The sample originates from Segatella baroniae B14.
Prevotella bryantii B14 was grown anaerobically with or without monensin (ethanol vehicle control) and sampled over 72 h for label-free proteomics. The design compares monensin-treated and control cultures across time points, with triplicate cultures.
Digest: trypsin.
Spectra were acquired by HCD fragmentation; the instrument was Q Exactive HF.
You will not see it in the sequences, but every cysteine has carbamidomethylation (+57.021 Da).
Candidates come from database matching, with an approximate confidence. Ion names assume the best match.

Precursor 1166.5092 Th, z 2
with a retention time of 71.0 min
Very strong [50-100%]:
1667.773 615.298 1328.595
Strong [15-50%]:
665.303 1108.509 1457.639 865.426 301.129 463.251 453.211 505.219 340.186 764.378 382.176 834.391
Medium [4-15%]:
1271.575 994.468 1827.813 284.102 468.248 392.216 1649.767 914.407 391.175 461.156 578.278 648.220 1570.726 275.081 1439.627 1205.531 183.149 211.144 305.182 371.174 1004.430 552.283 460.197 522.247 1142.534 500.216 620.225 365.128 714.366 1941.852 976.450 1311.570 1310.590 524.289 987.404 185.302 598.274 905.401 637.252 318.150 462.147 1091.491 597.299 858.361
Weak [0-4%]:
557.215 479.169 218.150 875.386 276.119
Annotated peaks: 183.149 = int. PL-CO, 211.144 = int. PL, 218.150 = y2, 275.081 = int. NC, 301.129 = int. WN, 305.182 = y3, 340.186 = int. PLE, 371.174 = int. CPL, 391.175 = b3, 392.216 = y4, 463.251 = y5, 500.216 = int. CPLE, 505.219 = b4, 578.278 = y6, 648.220 = b5-NH3, 665.303 = y7, 764.378 = y8, 834.391 = y16++, 858.361 = b7-NH3, 865.426 = y9, 875.386 = b7, 905.401 = y17-H2O++, 914.407 = y17++, 976.450 = y10-H2O, 987.404 = b8-NH3, 994.468 = y10, 1004.430 = b8, 1091.491 = y11-NH3, 1108.509 = y11, 1271.575 = y12, 1310.590 = y13-H2O, 1311.570 = y13-NH3, 1328.595 = y13, 1439.627 = y14-H2O, 1457.639 = y14, 1570.726 = y15, 1649.767 = y16-H2O, 1667.773 = y16, 1827.813 = y17, 1941.852 = y18
Leading candidate: GFWNCPLEGYNETVSDASSAK
Probability: 99%
Chemical formula: C101H146N26O36S | Theoretical neutral mass: 2331.0114 Da | Intensity explained: 71% | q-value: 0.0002 | Measured neutral mass: 2331.004 Da | Order not shown by the fragments: G1-W3, A20-K21